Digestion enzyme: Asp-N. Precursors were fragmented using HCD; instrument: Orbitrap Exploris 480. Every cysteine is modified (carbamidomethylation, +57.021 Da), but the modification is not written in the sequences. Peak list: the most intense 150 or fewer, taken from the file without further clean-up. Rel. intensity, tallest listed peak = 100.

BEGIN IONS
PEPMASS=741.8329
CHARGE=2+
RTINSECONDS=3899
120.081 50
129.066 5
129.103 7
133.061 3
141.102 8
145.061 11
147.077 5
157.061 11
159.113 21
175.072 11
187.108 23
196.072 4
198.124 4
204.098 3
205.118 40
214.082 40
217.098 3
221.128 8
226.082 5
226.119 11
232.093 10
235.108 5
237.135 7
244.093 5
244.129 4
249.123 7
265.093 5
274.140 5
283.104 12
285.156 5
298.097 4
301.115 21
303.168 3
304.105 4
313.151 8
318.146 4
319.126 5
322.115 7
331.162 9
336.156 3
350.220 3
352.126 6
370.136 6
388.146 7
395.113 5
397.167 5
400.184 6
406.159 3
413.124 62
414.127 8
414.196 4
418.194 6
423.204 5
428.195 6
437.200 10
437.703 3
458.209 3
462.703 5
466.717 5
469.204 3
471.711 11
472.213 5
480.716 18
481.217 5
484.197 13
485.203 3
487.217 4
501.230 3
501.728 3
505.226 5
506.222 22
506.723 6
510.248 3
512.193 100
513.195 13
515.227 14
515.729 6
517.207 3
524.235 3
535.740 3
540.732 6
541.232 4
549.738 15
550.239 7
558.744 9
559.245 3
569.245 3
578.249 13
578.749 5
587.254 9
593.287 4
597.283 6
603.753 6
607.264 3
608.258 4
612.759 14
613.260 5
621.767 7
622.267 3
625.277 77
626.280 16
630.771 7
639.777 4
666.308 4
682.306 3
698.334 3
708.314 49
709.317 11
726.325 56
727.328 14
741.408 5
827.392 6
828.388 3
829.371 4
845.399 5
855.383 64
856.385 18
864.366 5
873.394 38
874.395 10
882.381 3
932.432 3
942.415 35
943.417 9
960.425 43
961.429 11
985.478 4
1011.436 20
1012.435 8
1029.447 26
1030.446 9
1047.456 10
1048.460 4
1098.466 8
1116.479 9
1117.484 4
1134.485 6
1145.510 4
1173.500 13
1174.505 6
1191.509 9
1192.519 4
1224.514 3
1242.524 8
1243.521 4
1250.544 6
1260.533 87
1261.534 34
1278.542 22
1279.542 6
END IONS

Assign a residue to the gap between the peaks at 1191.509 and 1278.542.
The spacing comes out at 87.033. That corresponds to serine (S), residue mass 87.032.

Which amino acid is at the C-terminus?
Serine (S)

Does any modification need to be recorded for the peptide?
No.

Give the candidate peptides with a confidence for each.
{"DCHVLTFSSSGSVS": "99%"}

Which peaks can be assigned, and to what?
205.118 y2 | 413.124 b3 | 512.193 b4 | 625.277 b5 | 726.325 b6 | 873.394 b7 | 437.200 b7++ | 960.425 b8 | 480.716 b8++ | 1047.456 b9 | 524.235 b9++ | 1134.485 b10 | 1191.509 b11 | 1278.542 b12 | 639.777 b12++ | 187.108 y2-H2O | 274.140 y3-H2O | 331.162 y4-H2O | 418.194 y5-H2O | 505.226 y6-H2O | 395.113 b3-H2O | 607.264 b5-H2O | 708.314 b6-H2O | 855.383 b7-H2O | 428.195 b7-H2O++ | 942.415 b8-H2O | 471.711 b8-H2O++ | 1029.447 b9-H2O | 515.227 b9-H2O++ | 1116.479 b10-H2O | 558.744 b10-H2O++ | 1173.500 b11-H2O | 587.254 b11-H2O++ | 1260.533 b12-H2O | 630.771 b12-H2O++ | 484.197 a4 | 597.283 a5 | 698.334 a6 | 845.399 a7 | 932.432 a8 | 1250.544 a12 | 145.061 internal SG | 147.077 internal SS-CO | 157.061 internal SS-H2O | 175.072 internal SS | 214.082 internal SSG-H2O | 217.098 internal FS-H2O | 221.128 internal TF-CO | 226.119 internal GSV-H2O | 232.093 internal SSG | 235.108 internal FS | 237.135 internal HV | 244.129 internal GSV | 249.123 internal TF | 298.097 internal CH | 318.146 internal TFS-H2O | 319.126 internal SSSG | 336.156 internal TFS | 350.220 internal HVL | 397.167 internal CHV | 510.248 internal CHVL | 120.081 Imm-F | 414.127 b3 isotope | 437.703 b7++ isotope | 472.213 b8-H2O++ isotope | 481.217 b8++ isotope | 485.203 a4 isotope | 513.195 b4 isotope | 515.729 b9-H2O++ isotope | 559.245 b10-H2O++ isotope | 626.280 b5 isotope | 709.317 b6-H2O isotope | 727.328 b6 isotope | 856.385 b7-H2O isotope | 874.395 b7 isotope | 943.417 b8-H2O isotope | 961.429 b8 isotope | 1030.446 b9-H2O isotope | 1048.460 b9 isotope | 1117.484 b10-H2O isotope | 1174.505 b11-H2O isotope | 1192.519 b11 isotope | 1261.534 b12-H2O isotope | 1279.542 b12 isotope

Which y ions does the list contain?
y2.